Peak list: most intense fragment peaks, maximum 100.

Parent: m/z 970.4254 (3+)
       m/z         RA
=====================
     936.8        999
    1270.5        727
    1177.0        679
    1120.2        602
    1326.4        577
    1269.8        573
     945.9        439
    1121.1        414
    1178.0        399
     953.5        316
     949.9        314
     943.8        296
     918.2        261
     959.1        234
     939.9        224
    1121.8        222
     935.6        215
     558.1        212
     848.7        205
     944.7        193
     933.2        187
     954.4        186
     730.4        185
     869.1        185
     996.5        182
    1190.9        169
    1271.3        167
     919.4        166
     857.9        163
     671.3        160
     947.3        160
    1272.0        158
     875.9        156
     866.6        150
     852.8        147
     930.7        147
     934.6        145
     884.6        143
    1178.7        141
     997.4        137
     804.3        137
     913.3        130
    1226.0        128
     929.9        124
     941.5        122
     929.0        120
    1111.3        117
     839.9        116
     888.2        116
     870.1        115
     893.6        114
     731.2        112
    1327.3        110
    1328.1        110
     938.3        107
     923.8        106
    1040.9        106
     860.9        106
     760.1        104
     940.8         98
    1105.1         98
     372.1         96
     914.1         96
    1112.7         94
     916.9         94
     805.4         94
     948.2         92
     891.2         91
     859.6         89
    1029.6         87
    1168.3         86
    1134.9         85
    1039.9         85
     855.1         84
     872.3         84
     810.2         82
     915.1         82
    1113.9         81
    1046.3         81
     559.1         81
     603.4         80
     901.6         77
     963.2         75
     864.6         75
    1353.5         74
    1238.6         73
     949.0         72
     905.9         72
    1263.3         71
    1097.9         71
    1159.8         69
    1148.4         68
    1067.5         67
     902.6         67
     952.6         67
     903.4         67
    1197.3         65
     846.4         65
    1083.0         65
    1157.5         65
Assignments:
| m/z | ion |
|---|---|
| 804.3 | y7 |
| 730.4 | y13++ |
| 810.2 | y14++ +C(+57.02) |
| 996.5 | y17++ +NEE |
| 1039.9 | y18++ +S |
| 1120.2 | y19++ +C(+57.02) |
| 1177.0 | y20++ +I |
| 1269.8 | y21++ +W |
| 1326.4 | y22++ +L |
| 372.1 | b3 +(+57.02)-NSL |
| 558.1 | b4 +W |
| 671.3 | b5 +I |
| 918.2 | b7 +C(+57.02)S |
| 947.3 | b15++ |
| 559.1 | b4 isotope |
| 919.4 | b7 isotope |
Suggested sequence: (+57.02)-NSLWIC(+57.02)SNEEC(+57.02)PGEC(+57.02)LVTGQSHFK [long shot, 35%]
Observed mass: 2908.254 Da

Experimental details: Digest: trypsin. The peptide ions were fragmented by CID. Fragment tolerance: 0.5 m/z.